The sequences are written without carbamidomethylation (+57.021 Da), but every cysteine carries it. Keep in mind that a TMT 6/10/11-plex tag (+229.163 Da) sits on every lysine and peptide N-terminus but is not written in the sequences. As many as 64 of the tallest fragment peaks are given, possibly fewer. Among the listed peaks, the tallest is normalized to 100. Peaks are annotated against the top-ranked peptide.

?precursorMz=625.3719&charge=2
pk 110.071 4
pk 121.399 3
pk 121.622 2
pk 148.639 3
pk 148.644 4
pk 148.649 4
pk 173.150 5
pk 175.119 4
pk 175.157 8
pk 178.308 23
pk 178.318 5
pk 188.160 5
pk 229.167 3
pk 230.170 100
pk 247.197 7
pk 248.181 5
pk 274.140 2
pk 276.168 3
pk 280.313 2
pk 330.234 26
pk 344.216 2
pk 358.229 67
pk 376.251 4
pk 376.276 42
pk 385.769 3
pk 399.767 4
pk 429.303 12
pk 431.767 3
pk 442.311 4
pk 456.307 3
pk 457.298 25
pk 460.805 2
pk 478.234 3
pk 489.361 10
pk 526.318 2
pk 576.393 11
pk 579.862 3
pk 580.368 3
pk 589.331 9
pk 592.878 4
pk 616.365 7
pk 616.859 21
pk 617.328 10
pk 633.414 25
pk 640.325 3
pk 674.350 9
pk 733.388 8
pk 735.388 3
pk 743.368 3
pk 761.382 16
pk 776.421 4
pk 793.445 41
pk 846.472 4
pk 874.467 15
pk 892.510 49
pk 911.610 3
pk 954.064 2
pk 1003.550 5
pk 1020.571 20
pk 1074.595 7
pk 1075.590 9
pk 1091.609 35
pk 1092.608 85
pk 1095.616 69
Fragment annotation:
| m/z | ion |
|---|---|
| 230.170 | whole tag |
| 330.234 | a1 |
| 358.229 | b1 |
| 376.276 | y1 |
| 429.303 | a2 |
| 457.298 | b2 |
| 489.361 | y2 |
| 576.393 | y3 |
| 589.331 | a3 |
| 616.365 | precursor-H2O++ |
| 616.859 | precursor-NH3++ |
| 617.328 | b3 |
| 633.414 | y4 |
| 674.350 | b4 |
| 733.388 | a5 |
| 743.368 | b5-H2O |
| 761.382 | b5 |
| 776.421 | y5-NH3 |
| 793.445 | y5 |
| 846.472 | a6 |
| 874.467 | b6 |
| 892.510 | y6 |
Candidate peptides:
- QVCGSLK [confident]
PTMs: only the fixed ones
Molecular formula: C48[13C]8H98N12[15N]2O15S
Calculated monoisotopic mass: 1248.7266 Da
Explained intensity: 58%
Cleavages seen: 6 of 6
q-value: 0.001
Source protein: ATP synthase subunit alpha, mitochondrial (ATPA, P92549)
Location: 388-394
Protein's organism: Arabidopsis thaliana
Observed mass: 1248.729 Da
Residues the ladder does not order: none

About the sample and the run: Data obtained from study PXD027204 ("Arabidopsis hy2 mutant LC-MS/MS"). Species: Arabidopsis thaliana. Experimental condition: strain: Col-4; material: seedlings; genotype: wild type; medium: half-strength Murashige and Skoog, 1% sucrose, agar; fraction: 5. Digestion enzyme: trypsin. Acquisition details: instrument Orbitrap Fusion Lumos, fragmentation HCD.